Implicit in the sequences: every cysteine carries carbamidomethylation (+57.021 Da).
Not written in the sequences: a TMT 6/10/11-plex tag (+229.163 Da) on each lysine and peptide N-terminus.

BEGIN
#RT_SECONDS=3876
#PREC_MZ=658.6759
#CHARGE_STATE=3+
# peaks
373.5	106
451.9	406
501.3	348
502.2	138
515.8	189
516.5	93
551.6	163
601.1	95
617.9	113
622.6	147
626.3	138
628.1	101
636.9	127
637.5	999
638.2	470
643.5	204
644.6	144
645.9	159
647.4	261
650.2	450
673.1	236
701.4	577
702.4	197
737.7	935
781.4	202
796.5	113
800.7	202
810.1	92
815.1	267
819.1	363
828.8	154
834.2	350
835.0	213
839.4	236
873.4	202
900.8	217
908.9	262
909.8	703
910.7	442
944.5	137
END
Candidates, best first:
* KWEQAGDAEYYR (confidence 0.99)
Elemental formula: C84[13C]8H134N20[15N]2O26
Mass error: +0.5 ppm
Matched intensity: 47%
Cleavages seen: 8 of 11
Peak identities:
501.3 y3
701.4 y5
873.4 y7
944.5 y8
451.9 b3^2+
515.8 b4^2+
551.6 b5^2+
637.5 b7^2+
673.1 b8^2+
737.7 b9^2+
819.1 b10^2+
900.8 b11^2+
810.1 b10-18^2+
502.2 y3 13C
702.4 y5 13C

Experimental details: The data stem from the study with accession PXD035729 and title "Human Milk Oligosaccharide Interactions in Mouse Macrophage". The sample originates from Mus musculus. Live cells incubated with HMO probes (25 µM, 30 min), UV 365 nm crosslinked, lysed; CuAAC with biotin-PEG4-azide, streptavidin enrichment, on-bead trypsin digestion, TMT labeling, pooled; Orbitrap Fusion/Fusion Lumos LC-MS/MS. Recorded for this sample: strain: RAW 264.7; material: macrophage cells; extract: streptavidin enrichment of probe-crosslinked proteins. The protease here was trypsin. Fragmentation | CID. Fragment masses are of low resolution, good to about 0.5 m/z.